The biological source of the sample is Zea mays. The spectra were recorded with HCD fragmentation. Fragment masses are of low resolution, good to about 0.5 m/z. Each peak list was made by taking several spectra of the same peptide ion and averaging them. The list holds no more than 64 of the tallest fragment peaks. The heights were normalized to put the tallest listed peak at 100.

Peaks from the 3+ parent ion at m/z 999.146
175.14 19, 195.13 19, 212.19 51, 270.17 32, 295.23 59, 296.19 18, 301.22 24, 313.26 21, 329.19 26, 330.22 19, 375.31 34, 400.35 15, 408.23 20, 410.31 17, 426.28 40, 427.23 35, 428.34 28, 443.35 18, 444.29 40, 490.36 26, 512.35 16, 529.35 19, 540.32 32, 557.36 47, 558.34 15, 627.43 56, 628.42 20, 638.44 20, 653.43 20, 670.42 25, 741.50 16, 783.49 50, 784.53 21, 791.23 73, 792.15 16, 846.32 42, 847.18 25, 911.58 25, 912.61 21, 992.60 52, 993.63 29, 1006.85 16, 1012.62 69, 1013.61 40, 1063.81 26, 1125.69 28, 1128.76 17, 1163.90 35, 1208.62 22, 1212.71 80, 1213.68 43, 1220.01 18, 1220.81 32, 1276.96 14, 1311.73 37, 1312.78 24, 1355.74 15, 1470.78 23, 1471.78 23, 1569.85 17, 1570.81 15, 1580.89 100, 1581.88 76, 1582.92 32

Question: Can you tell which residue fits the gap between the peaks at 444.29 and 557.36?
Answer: The spacing comes out at 113.07. That corresponds to leucine or isoleucine (L/I), residue mass 113.08.

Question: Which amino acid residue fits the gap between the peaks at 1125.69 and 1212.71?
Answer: The spacing comes out at 87.02. That corresponds to serine (S), residue mass 87.03.

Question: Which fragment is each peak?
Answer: y1 +R at 175.14, y3 +TV at 375.31, y4 +D at 490.36, y5 +H at 627.43, y7 +GV at 783.49, y8 +Q at 911.58, y9 +T at 1012.62, y10 +I at 1125.69, y11 +S at 1212.71, y12 +V at 1311.73, y15 +PGD at 1580.89, y15(2+) at 791.23, y19(2+) at 1006.85, y20(2+) +N at 1063.81, y22(2+) +AE at 1163.90, y23(2+) +L at 1220.01, y24(2+) +I at 1276.96, b2 +NP at 212.19, b3 +T at 313.26, b4 +M at 444.29, b5 +I at 557.36, b6 +L at 670.42, b7 +A at 741.50, b15 at 1569.85, b19(2+) at 992.60, b2-17 at 195.13, b3-18 at 295.23, b4-18 at 426.28, b5-17 at 540.32, b6-17 at 653.43, a5 at 529.35, b5 isotope at 558.34, y5 isotope at 628.42, y7 isotope at 784.53, y9 isotope at 1013.61, y11 isotope at 1213.68, y12 isotope at 1312.78, b15 isotope at 1570.81, y15 isotope at 1581.88

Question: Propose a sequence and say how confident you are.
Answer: NPTMILAENGMDQPGDVSITQGVHDTVR - 99%